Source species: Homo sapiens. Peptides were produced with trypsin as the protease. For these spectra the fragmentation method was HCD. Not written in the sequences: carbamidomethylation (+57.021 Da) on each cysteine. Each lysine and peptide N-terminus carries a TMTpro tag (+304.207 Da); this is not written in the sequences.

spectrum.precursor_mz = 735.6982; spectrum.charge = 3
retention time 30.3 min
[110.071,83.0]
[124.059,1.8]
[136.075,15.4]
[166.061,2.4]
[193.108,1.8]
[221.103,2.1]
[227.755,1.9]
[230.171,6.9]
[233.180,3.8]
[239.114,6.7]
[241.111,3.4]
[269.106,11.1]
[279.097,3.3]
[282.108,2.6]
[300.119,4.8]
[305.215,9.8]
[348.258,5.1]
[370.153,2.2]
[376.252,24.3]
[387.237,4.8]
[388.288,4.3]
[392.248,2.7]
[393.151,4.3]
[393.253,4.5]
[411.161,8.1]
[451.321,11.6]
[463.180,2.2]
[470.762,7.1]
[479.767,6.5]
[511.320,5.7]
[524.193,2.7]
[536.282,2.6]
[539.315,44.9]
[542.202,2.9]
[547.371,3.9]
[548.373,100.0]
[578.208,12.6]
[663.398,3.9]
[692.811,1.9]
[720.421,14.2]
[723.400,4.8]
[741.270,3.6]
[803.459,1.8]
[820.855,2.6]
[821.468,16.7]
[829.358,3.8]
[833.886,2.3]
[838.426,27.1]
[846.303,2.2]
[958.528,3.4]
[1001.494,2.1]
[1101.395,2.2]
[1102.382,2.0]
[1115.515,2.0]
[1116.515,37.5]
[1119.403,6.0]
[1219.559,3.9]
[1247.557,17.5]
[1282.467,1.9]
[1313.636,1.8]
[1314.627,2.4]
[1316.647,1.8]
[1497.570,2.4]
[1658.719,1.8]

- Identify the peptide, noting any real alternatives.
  {"AYPSDYDMHTGDPK": "near certain"}

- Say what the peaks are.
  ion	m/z
y1	451.321
y2	548.373
y3	663.398
y4	720.421
y5	821.468
y6	958.528
y6 2+	479.767
y12 2+	833.886
b1	376.252
b2	539.315
b4	723.400
b5	838.426
b6	1001.494
b7	1116.515
b8	1247.557
b9 2+	692.811
b12 2+	829.358
y5-H2O	803.459
y6-H2O 2+	470.762
y7-H2O 2+	536.282
a1	348.258
a2	511.320
a8	1219.559
internal HT-H2O	221.103
internal HT	239.114
internal MH-CO	241.111
internal MH	269.106
internal DY	279.097
internal PSD-H2O	282.108
internal PSD	300.119
internal MHT	370.153
internal HTGD	411.161
internal YPSD	463.180
internal PSDYD	578.208
imm(H)	110.071
imm(Y)	136.075
cleaved tag	305.215

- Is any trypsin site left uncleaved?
  Count: 0.

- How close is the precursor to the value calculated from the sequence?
  The calculated m/z is 735.6974, so the error is +1.0 ppm.

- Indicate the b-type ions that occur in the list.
  b1, b2, b4, b5, b6, b7, b8, b9 and b12.

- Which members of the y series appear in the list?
  y1, y2, y3, y4, y5, y6 and y12.